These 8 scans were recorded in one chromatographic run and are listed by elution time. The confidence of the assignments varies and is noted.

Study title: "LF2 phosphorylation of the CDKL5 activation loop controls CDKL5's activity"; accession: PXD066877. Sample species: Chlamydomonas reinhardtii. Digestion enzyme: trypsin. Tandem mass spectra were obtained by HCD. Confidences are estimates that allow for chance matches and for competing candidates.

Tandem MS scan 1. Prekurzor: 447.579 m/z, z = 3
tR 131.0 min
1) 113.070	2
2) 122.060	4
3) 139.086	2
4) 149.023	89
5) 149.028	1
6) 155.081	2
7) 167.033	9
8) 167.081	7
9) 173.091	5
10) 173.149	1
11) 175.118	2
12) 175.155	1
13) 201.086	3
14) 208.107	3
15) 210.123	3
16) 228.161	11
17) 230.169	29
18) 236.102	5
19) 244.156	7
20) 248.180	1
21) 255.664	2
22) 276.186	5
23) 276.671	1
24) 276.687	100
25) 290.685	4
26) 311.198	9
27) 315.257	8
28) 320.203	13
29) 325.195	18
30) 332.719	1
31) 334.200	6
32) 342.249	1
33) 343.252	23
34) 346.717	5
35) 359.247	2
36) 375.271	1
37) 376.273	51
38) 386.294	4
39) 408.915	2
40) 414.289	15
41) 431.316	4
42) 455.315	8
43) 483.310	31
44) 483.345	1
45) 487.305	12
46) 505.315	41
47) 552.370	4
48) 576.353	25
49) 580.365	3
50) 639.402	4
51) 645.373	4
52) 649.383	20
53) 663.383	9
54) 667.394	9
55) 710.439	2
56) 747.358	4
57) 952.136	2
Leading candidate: [TMT6plex]-LAS[Phospho]PSAEK[TMT6plex]
Posterior probability: 99%
Monoisotopic mass: 1339.7154 Da | Bond coverage: 6 of 7
Labelled peaks: cleaved tag = 230.17; y2-H2O++ = 244.16; a1+ = 315.26; b1+ = 343.25; y1-NH3+ = 359.25; y1+ = 376.27; a2+ = 386.29; b2+ = 414.29; b3-H3PO4+ = 483.31; y2-H2O+ = 487.31; y2+ = 505.32; y3+ = 576.35; b4-H3PO4+ = 580.37; y4-H2O+ = 645.37; y4+ = 663.38; b5-H3PO4+ = 667.39; b5-H2O+ = 747.36

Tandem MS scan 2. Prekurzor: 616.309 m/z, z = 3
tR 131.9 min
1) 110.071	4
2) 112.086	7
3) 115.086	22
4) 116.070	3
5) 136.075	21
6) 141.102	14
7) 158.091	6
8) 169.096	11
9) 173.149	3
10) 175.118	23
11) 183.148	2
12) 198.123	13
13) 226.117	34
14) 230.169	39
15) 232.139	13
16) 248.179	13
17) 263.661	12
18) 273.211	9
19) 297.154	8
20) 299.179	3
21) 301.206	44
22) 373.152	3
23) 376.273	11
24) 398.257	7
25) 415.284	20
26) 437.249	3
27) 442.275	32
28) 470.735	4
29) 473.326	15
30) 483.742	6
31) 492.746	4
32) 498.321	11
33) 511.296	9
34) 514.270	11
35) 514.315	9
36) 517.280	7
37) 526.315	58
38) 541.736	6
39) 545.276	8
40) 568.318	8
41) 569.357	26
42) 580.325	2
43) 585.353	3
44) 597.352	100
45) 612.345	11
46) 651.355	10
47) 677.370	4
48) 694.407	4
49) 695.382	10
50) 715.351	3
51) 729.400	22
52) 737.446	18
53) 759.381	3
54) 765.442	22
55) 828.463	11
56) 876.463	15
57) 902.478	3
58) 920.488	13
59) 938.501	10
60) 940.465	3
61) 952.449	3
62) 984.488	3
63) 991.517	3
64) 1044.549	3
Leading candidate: [TMT6plex]-APQAPAPQM[Oxidation]TS[Phospho]PLGR
Posterior probability: 95%
Monoisotopic mass: 1845.9011 Da | Bond coverage: 9 of 14
Labelled peaks: imm. R-NH3 = 112.09; internal AP-CO = 141.10; y1-NH3+ = 158.09; internal AP = 169.10; y1+ = 175.12; internal PQ-CO = 198.12; internal PQ = 226.12; cleaved tag = 230.17; y2+ = 232.14; a1+ = 273.21; internal PQA = 297.15; b1+ = 301.21; internal PQM[Oxidation] = 373.15; b2+ = 398.26; y4+ = 442.28; y9-H3PO4++ = 492.75; a3+ = 498.32; y5-H3PO4+ = 511.30; b3+ = 526.32; y9++ = 541.74; a4+ = 569.36; b4-NH3+ = 580.33; b4+ = 597.35; y6-H3PO4+ = 612.35; b5+ = 694.41; a6+ = 737.45; y7-H3PO4+ = 759.38; b6+ = 765.44; y9-H3PO4+ = 984.49

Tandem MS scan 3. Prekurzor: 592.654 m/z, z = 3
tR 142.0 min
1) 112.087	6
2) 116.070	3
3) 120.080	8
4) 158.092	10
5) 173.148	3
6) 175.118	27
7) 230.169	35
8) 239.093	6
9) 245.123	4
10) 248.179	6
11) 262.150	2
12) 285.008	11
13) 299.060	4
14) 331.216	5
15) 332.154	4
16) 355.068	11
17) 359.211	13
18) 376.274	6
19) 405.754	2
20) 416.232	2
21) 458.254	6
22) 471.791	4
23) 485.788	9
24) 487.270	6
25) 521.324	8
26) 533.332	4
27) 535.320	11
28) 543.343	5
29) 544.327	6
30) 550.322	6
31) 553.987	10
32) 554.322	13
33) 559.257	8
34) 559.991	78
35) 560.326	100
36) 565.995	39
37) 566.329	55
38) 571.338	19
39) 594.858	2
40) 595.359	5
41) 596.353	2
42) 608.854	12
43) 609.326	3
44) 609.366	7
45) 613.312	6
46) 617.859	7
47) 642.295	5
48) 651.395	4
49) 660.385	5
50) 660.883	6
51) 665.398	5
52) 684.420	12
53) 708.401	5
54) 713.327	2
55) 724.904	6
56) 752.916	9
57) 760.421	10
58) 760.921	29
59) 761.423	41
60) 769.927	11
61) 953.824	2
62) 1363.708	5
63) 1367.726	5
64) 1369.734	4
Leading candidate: [TMT6plex]-EQGS[Phospho]K[TMT6plex]VFLSSR
Posterior probability: 99%
Monoisotopic mass: 1774.9384 Da | Bond coverage: 7 of 10
Labelled peaks: imm. R-NH3 = 112.09; imm. F = 120.08; y1-NH3+ = 158.09; y1+ = 175.12; cleaved tag = 230.17; y2-NH3+ = 245.12; y2+ = 262.15; a1+ = 331.22; y3-NH3+ = 332.15; b1+ = 359.21; b5-H3PO4++ = 485.79; b2+ = 487.27; y7++ = 533.33; b6-H3PO4++ = 535.32; prec-H3PO4+++ = 559.99; prec-H3PO4+++ iso1 = 560.33; y9-H3PO4++ = 596.35; b7-H3PO4++ = 608.85; y5+ = 609.33; b4-H3PO4+ = 613.31; y10-H3PO4++ = 660.39; y10-H3PO4++ iso1 = 660.88; b8-H3PO4++ = 665.40; y6+ = 708.40

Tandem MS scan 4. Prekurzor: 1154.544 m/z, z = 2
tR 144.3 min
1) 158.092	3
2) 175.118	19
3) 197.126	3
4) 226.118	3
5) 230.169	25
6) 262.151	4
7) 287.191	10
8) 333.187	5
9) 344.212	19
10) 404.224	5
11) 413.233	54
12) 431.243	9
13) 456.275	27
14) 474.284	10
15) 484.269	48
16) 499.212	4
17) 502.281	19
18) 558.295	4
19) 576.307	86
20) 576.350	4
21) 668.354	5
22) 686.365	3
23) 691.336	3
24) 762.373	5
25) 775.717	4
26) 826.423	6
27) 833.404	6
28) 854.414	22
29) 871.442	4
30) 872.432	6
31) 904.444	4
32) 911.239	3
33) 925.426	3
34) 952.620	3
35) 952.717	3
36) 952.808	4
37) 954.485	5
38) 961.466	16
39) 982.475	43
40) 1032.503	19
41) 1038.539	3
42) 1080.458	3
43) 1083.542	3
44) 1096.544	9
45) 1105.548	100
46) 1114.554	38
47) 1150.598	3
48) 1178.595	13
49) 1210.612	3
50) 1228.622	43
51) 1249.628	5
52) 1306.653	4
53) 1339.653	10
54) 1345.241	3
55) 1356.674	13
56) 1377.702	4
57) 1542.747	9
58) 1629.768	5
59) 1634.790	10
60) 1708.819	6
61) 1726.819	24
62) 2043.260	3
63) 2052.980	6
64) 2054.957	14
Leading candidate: [TMT6plex]-GGS[Phospho]APSGEQPVAGAAADATAASR
Posterior probability: 65%
Alternative assignments: [TMT6plex]-GGSAPS[Phospho]GEQPVAGAAADATAASR, probability 35%
Too few site-determining ions to place the modification firmly.
Labelled peaks, taking the likeliest candidate: y1-NH3+ = 158.09; y1+ = 175.12; internal PV = 197.13; internal QP = 226.12; cleaved tag = 230.17; y2+ = 262.15; b1+ = 287.19; y3+ = 333.19; b2+ = 344.21; y4+ = 404.22; b3-H3PO4+ = 413.23; b4-H3PO4+ = 484.27; internal PSGEQ = 499.21; y6-H2O+ = 558.30; y6+ = 576.31; b6-H3PO4+ = 668.35; y7+ = 691.34; y8+ = 762.37; y9+ = 833.40; b8-H3PO4+ = 854.41; y10+ = 904.44; y11+ = 961.47; b9-H3PO4+ = 982.48; y12+ = 1032.50; b9+ = 1080.46; prec-H3PO4++ = 1105.55; y13-NH3+ = 1114.55; b11-H3PO4+ = 1178.60; y14-H2O+ = 1210.61; y14+ = 1228.62; b12-H3PO4+ = 1249.63; b13-H3PO4+ = 1306.65; y15-NH3+ = 1339.65; y15+ = 1356.67; b14-H3PO4+ = 1377.70; y17+ = 1542.75; y18+ = 1629.77; b17-H3PO4+ = 1634.79; y19-H2O+ = 1708.82; y19+ = 1726.82

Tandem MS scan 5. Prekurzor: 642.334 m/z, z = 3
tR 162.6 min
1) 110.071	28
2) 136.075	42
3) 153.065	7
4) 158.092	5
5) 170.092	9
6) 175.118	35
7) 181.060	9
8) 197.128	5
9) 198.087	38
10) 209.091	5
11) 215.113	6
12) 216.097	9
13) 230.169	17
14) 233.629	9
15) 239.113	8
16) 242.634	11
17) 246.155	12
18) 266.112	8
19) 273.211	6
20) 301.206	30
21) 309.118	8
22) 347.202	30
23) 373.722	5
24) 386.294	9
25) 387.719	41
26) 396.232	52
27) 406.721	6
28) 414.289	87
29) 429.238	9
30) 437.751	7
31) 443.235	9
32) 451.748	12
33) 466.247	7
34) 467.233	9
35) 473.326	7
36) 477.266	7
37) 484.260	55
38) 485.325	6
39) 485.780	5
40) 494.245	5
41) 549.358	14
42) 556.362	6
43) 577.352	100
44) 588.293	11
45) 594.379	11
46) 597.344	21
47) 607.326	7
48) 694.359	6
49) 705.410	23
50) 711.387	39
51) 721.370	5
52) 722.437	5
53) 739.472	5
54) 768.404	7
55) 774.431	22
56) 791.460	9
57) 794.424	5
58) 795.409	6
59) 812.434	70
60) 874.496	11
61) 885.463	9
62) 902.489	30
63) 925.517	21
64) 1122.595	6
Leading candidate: [TMT6plex]-ALYQS[Phospho]QLTNIHTAR
Posterior probability: 99%
Monoisotopic mass: 1923.9771 Da | Bond coverage: 12 of 13
Labelled peaks: imm. H = 110.07; imm. Y = 136.08; y1-NH3+ = 158.09; y1+ = 175.12; internal TN-H2O = 198.09; internal TN = 216.10; cleaved tag = 230.17; y4-H2O++ = 233.63; internal HT = 239.11; y4++ = 242.63; y2+ = 246.16; a1+ = 273.21; b1+ = 301.21; y3+ = 347.20; a2+ = 386.29; y7++ = 406.72; b2+ = 414.29; y4-H2O+ = 466.25; y4-NH3+ = 467.23; y4+ = 484.26; a3+ = 549.36; b3+ = 577.35; y5+ = 597.34; y6-NH3+ = 694.36; b4+ = 705.41; y6+ = 711.39; b5-H3PO4+ = 774.43; y7-H2O+ = 794.42; y7-NH3+ = 795.41; y7+ = 812.43; b6-H3PO4+ = 902.49; y8+ = 925.52; y10-H3PO4+ = 1122.60

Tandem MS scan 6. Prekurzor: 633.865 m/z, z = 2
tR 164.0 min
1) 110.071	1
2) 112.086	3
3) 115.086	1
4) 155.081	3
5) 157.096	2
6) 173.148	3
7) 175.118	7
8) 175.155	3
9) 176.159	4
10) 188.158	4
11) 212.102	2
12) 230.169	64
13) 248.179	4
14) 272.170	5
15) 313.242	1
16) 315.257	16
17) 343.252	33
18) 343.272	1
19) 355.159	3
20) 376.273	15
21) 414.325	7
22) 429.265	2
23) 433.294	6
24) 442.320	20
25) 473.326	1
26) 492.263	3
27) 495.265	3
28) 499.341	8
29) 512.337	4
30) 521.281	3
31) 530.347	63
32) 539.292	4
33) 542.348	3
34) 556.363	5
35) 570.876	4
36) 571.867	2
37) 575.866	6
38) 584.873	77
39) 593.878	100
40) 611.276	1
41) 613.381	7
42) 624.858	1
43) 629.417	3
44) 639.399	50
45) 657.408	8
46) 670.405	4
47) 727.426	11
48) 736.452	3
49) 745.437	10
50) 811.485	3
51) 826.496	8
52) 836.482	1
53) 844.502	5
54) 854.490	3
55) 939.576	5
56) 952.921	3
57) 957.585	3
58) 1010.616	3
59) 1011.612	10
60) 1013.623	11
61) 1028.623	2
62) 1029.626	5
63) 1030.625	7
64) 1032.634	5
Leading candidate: [TMT6plex]-LVGGT[Phospho]PGK[TMT6plex]
Posterior probability: 99%
Monoisotopic mass: 1265.7150 Da | Bond coverage: 7 of 7
Labelled peaks: internal PG = 155.08; internal VG = 157.10; cleaved tag = 230.17; a1+ = 315.26; b1+ = 343.25; y1+ = 376.27; a2+ = 414.33; y2+ = 433.29; b2+ = 442.32; b3+ = 499.34; y3-H2O+ = 512.34; y3+ = 530.35; b4+ = 556.36; prec-H3PO4++ = 584.87; y4-H3PO4+ = 613.38; prec-H2O++ = 624.86; b5-H3PO4+ = 639.40; y5-H3PO4+ = 670.41; y6-H3PO4+ = 727.43; b6-H3PO4+ = 736.45; y7-H3PO4+ = 826.50

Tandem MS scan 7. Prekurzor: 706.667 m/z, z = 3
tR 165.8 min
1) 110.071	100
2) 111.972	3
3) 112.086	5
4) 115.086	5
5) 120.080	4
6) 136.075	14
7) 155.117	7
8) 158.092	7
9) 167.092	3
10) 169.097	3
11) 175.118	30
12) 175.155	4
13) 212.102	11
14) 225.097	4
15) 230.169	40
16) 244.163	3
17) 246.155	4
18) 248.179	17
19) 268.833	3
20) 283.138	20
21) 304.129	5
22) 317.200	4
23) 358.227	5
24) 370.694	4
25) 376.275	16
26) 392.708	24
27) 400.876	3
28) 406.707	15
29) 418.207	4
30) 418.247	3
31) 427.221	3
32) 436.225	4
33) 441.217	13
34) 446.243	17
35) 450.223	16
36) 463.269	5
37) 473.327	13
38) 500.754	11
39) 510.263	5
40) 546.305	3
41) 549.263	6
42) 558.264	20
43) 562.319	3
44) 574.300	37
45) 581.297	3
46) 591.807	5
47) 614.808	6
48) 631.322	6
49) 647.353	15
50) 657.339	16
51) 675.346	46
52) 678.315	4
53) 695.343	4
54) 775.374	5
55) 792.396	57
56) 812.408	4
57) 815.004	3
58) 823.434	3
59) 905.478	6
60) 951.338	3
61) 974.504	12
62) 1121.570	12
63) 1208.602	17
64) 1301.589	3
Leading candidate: [TMT6plex]-SEQTHSFS[Phospho]LPNAYTAR
Posterior probability: 95%
Monoisotopic mass: 2116.9782 Da | Bond coverage: 13 of 15
Labelled peaks: imm. H = 110.07; imm. R-NH3 = 112.09; imm. F = 120.08; imm. Y = 136.08; y1-NH3+ = 158.09; y1+ = 175.12; internal PN = 212.10; internal HS = 225.10; cleaved tag = 230.17; y2+ = 246.16; internal PNA = 283.14; b1+ = 317.20; b5++ = 406.71; a2+ = 418.25; b6-H2O++ = 441.22; b2+ = 446.24; b6++ = 450.22; y4+ = 510.26; a3+ = 546.31; b8-H3PO4++ = 558.26; b3+ = 574.30; y5+ = 581.30; b9-H3PO4++ = 614.81; a4+ = 647.35; b4-H2O+ = 657.34; b4+ = 675.35; y6-NH3+ = 678.32; y6+ = 695.34; y7-NH3+ = 775.37; y7+ = 792.40; b5+ = 812.41; y8+ = 905.48; y9-H3PO4+ = 974.50; y10-H3PO4+ = 1121.57; y11-H3PO4+ = 1208.60

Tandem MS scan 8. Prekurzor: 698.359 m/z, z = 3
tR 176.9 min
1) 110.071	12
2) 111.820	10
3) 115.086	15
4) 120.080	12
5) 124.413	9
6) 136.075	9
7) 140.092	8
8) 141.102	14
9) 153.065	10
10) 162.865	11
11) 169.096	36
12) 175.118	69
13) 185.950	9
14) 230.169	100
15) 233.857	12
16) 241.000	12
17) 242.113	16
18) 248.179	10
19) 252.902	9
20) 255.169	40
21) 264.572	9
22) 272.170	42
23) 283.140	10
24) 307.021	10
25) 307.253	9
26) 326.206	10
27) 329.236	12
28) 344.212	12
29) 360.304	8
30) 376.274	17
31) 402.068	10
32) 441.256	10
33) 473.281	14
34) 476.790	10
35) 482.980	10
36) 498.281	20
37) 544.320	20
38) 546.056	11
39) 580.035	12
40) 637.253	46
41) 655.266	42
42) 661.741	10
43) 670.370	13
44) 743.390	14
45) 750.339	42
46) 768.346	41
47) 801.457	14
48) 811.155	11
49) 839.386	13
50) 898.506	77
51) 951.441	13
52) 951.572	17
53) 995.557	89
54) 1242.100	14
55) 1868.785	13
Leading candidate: [TMT6plex]-NS[Phospho]GSLASTAPPGSLAGIQR
Posterior probability: 99%
Monoisotopic mass: 2092.0517 Da | Bond coverage: 10 of 18
Labelled peaks: internal AP-CO = 141.10; internal AP = 169.10; y1+ = 175.12; cleaved tag = 230.17; internal PGS = 242.11; b1+ = 344.21; y4+ = 473.28; y10++ = 498.28; y5+ = 544.32; b4-H2O+ = 637.25; b4+ = 655.27; b5-H3PO4+ = 670.37; b5-H2O+ = 750.34; b5+ = 768.35; y8+ = 801.46; b6+ = 839.39; y9+ = 898.51; y10+ = 995.56